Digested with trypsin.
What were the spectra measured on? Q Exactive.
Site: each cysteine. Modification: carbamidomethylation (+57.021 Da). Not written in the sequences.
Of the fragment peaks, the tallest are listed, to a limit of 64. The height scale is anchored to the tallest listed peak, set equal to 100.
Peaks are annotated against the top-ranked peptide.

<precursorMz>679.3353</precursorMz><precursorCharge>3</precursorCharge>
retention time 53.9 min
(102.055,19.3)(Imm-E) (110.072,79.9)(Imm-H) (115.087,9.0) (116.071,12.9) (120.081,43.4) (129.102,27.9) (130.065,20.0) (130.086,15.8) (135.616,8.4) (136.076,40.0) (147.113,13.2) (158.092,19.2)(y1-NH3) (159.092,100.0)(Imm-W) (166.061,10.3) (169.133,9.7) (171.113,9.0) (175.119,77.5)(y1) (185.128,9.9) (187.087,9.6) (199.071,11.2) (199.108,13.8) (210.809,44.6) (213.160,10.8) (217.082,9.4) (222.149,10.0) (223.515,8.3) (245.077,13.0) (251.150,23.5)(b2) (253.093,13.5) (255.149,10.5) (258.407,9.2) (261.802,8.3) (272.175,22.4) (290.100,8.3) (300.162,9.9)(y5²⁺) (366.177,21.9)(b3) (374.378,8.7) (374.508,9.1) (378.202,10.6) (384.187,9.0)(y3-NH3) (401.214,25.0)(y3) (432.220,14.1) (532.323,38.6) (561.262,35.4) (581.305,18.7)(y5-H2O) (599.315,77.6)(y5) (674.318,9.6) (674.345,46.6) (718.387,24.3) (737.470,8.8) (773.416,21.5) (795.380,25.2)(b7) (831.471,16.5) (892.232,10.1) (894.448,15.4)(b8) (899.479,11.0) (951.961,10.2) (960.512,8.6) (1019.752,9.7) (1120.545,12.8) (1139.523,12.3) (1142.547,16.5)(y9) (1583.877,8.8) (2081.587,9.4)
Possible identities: {"IHDLMNAVDEWIPTPER": 0.90}
Modifications: none
Calculated monoisotopic mass: 2034.9833 Da
Backbone bonds with an ion: 7 of 16
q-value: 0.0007
Precursor neutral mass: 2034.984 Da